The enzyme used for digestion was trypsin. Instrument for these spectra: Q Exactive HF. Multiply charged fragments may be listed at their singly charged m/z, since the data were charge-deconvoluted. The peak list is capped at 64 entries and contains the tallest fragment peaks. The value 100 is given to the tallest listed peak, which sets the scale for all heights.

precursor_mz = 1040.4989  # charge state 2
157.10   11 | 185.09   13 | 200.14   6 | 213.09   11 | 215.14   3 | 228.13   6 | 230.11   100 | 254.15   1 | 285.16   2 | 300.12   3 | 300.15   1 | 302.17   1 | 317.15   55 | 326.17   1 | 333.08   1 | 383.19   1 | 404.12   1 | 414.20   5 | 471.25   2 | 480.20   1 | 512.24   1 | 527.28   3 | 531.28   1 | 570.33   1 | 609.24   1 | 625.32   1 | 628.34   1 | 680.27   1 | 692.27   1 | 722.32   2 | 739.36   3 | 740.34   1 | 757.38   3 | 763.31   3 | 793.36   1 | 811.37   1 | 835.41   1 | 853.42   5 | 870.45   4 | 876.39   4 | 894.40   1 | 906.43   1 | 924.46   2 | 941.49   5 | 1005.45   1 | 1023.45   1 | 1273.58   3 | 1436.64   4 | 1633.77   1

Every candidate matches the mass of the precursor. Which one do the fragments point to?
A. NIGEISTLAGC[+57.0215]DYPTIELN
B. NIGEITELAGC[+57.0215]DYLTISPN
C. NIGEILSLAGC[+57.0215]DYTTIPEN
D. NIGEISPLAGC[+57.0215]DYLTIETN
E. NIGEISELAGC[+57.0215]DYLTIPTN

NIGEITELAGC[+57.0215]DYLTISPN, option B. Ion matches (b and y): 4 for A, 13 for B, 4 for C, 5 for D and 4 for E.

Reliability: 99%
Peak assignments: 230.11 y2+ | 317.15 y3+ | 531.28 y5+ | 228.13 b2+ | 285.16 b3+ | 414.20 b4+ | 527.28 b5+ | 628.34 b6+ | 757.38 b7+ | 870.45 b8+ | 941.49 b9+ | 1273.58 b12+ | 1436.64 b13+ | 213.09 y2-NH3+ | 300.12 y3-NH3+ | 739.36 b7-H2O+ | 740.34 b7-NH3+ | 853.42 b8-NH3+ | 924.46 b9-NH3+ | 200.14 a2+ | 157.10 int. SP-CO | 185.09 int. SP | 215.14 int. IT | 300.15 int. IGE | 302.17 int. TIS | 333.08 int. GC[+57.0215]D | 404.12 int. AGC[+57.0215]D